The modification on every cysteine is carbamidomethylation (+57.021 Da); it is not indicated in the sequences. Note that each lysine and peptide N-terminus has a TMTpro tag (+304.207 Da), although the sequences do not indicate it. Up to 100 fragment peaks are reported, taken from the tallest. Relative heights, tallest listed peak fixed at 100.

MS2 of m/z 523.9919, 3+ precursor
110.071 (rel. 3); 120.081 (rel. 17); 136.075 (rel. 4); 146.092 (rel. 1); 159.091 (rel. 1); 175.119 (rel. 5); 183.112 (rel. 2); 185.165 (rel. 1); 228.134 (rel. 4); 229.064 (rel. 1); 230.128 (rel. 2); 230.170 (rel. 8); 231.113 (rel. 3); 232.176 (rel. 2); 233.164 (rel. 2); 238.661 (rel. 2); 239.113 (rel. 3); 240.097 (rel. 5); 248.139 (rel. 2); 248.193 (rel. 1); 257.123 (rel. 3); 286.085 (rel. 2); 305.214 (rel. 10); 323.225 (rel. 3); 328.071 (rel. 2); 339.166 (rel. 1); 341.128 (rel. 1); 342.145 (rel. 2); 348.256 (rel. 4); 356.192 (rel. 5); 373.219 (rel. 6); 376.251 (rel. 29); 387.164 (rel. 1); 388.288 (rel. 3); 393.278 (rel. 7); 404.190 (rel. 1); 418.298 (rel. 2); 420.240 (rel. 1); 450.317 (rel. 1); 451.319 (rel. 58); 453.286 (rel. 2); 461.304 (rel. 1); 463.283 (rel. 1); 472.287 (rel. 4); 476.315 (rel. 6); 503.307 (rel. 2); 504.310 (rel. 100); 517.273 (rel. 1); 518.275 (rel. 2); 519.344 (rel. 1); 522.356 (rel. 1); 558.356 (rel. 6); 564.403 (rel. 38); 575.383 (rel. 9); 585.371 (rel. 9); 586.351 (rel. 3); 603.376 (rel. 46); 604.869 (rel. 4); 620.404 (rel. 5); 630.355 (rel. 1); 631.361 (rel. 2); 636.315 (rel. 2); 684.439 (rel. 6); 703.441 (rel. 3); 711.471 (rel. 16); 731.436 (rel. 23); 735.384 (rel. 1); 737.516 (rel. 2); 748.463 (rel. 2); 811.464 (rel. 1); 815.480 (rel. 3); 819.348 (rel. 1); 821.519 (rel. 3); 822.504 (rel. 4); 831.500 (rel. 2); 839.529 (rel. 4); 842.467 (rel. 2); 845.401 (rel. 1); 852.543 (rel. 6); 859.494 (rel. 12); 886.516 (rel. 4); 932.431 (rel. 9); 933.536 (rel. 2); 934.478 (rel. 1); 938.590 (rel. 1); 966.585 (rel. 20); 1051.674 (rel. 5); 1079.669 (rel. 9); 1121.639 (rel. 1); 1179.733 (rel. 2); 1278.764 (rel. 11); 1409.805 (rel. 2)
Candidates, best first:
#1 AQVQQFLK (confidence 99%)
Modified residues: only the fixed ones; Elemental formula: C60[13C]14H122N14[15N]4O18; Calculated monoisotopic mass: 1568.9536 Da; Error: +0.2 ppm; Share of listed intensity explained: 67%; Bond coverage: 7 of 7; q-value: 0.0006; Species: Mus musculus; Neutral mass: 1568.954 Da
Matched peaks:
immonium F 120.081
internal QV 228.134
internal QQ 257.123
tag ion 305.214
a1 348.256
internal QVQ 356.192
b1 376.251
internal QQF 404.190
y1 451.319
a2 476.315
b2 504.310
internal QQFL 517.273
y2 564.403
a3 575.383
b3-H2O 585.371
b3-NH3 586.351
b3 603.376
a4 703.441
y3 711.471
b4 731.436
y4-H2O 821.519
y4-NH3 822.504
a5 831.500
y4 839.529
b5-NH3 842.467
b5 859.494

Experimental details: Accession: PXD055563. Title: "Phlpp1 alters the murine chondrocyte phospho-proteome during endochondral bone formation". The analysed material came from Mus musculus. Proteins were proteolysed with trypsin. The measurements were made on Orbitrap Fusion Lumos.